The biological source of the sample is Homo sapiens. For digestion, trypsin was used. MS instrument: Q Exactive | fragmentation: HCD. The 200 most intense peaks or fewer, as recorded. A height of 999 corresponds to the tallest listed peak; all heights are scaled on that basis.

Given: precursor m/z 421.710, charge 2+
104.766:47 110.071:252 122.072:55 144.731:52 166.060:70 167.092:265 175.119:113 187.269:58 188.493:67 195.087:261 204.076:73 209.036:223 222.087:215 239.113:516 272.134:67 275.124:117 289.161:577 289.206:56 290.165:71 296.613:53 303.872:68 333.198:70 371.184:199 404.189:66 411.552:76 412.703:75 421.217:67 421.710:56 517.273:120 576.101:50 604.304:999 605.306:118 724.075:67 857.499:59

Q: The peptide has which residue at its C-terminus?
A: R, arginine.

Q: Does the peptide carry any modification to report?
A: No, nothing to report.

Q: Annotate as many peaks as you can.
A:
175.119: y1
289.161: y2
404.189: y3
517.273: y4
604.304: y5
371.184: y6^2+
239.113: b2
272.134: y2-17
412.703: parent-18^2+
421.710: parent^2+
110.071: Imm-H
290.165: y2 isotope
605.306: y5 isotope

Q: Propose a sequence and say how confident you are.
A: THSLDNR (almost certain)

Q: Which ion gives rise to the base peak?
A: m/z 604.304 is assigned as y5, that is, the last 5 residues (SLDNR), charge 1+.